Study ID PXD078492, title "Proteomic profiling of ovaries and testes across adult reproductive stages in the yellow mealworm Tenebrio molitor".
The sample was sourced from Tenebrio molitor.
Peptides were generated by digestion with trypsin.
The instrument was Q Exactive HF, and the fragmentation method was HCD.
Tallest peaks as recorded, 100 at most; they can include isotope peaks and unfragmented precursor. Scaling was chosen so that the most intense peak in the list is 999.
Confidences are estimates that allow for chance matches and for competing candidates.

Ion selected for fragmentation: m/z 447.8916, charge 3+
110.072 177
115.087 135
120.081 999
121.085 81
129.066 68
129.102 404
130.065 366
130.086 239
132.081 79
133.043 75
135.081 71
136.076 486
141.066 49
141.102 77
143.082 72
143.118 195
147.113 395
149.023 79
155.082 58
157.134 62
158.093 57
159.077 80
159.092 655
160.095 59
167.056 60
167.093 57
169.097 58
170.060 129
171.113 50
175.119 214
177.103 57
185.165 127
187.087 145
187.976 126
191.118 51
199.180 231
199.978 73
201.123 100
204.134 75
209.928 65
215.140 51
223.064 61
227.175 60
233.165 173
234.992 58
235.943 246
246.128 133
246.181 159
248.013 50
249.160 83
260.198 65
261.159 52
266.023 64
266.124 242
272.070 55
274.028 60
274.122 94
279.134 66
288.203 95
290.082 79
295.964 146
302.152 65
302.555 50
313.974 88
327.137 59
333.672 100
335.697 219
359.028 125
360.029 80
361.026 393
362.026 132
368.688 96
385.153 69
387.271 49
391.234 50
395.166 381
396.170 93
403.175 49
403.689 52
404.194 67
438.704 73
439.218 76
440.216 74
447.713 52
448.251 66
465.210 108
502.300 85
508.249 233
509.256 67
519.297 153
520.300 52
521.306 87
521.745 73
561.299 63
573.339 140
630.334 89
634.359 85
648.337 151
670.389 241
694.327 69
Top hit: [Carbamidomethyl]-AHELWEC[Carbamidomethyl]IVK (0.75); or AH[Carbamidomethyl]ELWEC[Carbamidomethyl]IVK (0.15)
The peaks do not settle the modification site.
Species: Tenebrio molitor
Peak identities under the best match: [(159.092, "imm W"), (129.102, "y1-H2O"), (147.113, "y1"), (395.166, "b3"), (266.124, "b2"), (130.086, "y1-NH3"), (508.249, "b4"), (110.072, "imm H"), (246.181, "y2"), (519.297, "y4"), (648.337, "y5"), (396.170, "b3 13C"), (630.334, "y5-H2O"), (133.043, "imm C(cam)"), (694.327, "b5"), (129.066, "b1"), (509.256, "b4 13C"), (160.095, "imm W 13C"), (520.300, "y4 13C")]